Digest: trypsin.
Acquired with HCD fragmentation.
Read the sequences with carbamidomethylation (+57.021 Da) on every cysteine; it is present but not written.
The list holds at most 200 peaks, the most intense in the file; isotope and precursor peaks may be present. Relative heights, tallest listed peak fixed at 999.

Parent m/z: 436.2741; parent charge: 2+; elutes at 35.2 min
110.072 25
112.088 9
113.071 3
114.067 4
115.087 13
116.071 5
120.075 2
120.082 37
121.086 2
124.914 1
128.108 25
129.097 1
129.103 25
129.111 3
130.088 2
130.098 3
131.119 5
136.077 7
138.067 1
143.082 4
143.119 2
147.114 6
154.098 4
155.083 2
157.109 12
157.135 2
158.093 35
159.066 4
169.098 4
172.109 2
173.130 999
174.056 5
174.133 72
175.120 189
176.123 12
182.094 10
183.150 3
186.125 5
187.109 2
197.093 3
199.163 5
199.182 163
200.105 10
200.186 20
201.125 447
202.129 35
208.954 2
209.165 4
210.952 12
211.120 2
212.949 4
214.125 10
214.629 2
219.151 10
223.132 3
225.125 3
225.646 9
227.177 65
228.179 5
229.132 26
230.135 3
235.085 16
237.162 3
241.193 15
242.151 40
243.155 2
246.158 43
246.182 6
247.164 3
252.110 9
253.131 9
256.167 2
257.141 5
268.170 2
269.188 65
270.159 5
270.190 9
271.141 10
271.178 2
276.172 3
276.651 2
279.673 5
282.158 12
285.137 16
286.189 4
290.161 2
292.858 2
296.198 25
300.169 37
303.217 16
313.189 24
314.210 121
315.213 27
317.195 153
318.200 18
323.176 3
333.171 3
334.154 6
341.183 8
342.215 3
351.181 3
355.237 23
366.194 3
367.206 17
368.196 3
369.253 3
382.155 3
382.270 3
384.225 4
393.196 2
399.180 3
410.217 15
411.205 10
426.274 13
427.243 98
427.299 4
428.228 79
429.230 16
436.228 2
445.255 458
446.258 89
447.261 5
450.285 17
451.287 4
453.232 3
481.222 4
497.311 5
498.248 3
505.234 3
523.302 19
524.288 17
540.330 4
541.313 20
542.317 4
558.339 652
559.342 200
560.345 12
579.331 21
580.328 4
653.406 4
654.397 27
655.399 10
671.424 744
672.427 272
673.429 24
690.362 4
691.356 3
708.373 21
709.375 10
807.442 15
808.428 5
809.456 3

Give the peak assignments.
immonium R-NH3 112.088
internal-AA-CO 115.087
internal-AA 143.082
y1-H2O+ 157.109
y1-NH3+ 158.093
internal-QA-CO 172.109
a2+ 173.130
a2+ isotope 174.133
y1+ 175.120
y1+ isotope 176.123
internal-LL-CO 199.182
internal-QA 200.105
internal-LL-CO isotope 200.186
b2+ 201.125
b2+ isotope 202.129
y4++ 223.132
internal-LL 227.177
internal-LL isotope 228.179
y2-NH3+ 229.132
y2-NH3+ isotope 230.135
internal-LQ 242.151
internal-LQ isotope 243.155
y2+ 246.158
y2+ isotope 247.164
internal-QAA 271.141
y5++ 279.673
b3-H2O+ 296.198
y3-NH3+ 300.169
internal-LQA 313.189
b3+ 314.210
b3+ isotope 315.213
y3+ 317.195
y3+ isotope 318.200
internal-LLQ 355.237
internal-LQAA 384.225
internal-LLQA 426.274
y4-H2O+ 427.243
b4+ 427.299
y4-NH3+ 428.228
y4-NH3+ isotope 429.230
y4+ 445.255
y4+ isotope 446.258
y4+ 2nd isotope 447.261
y5-NH3+ 541.313
y5-NH3+ isotope 542.317
y5+ 558.339
y5+ isotope 559.342
y5+ 2nd isotope 560.345
y6-NH3+ 654.397
y6-NH3+ isotope 655.399
y6+ 671.424
y6+ isotope 672.427
y6+ 2nd isotope 673.429

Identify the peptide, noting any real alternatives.
SLLLQAAR - 99%